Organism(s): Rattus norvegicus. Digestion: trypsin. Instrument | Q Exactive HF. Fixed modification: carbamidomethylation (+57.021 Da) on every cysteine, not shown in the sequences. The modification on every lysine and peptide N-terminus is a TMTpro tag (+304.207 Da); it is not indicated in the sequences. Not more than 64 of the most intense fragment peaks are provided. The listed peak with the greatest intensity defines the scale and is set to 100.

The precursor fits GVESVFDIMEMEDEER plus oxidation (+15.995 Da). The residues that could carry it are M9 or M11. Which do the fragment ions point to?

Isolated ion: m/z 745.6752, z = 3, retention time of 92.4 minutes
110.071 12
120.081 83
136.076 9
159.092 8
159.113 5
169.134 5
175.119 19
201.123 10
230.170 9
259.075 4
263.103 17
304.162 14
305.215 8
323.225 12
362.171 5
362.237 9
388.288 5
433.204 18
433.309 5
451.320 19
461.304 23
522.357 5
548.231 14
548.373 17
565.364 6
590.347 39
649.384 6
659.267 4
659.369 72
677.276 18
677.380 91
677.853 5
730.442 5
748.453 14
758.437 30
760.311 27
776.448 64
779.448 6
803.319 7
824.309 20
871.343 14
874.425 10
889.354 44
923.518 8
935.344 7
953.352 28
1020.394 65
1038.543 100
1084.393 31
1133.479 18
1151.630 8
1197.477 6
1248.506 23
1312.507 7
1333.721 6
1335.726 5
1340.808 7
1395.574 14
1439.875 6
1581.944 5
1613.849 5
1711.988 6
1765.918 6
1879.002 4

The location is M11: GVESVFDIMEM(+15.99)EDEER. When tested against y6 at 824.309 and y7 at 953.352, the placement at M11 holds and the placement at M9 does not.

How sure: 0.99
Peak annotations: b7 = 1038.543, b4 = 677.380, imm. F = 120.081, b4-18 = 659.369, y8-64 = 1020.394, b5 = 776.448, y7-64 = 889.354, b3 = 590.347, y8 = 1084.393, b5-18 = 758.437, y7 = 953.352, y6-64 = 760.311, y10-64 = 1248.506, b2 = 461.304, y6 = 824.309, y1 = 175.119, y5 = 677.276, y3 = 433.204, y9-64 = 1133.479, internal FD = 263.103, y4 = 548.231, y2 = 304.162, y11-64 = 1395.574, a5 = 748.453, b1 = 362.237, b6 = 923.518, whole tag = 305.215, b8 = 1151.630, y7-18 = 935.344, y10 = 1312.507, y9 = 1197.477, a4 = 649.384, internal VFD = 362.171, a2 = 433.309, y5-18 = 659.267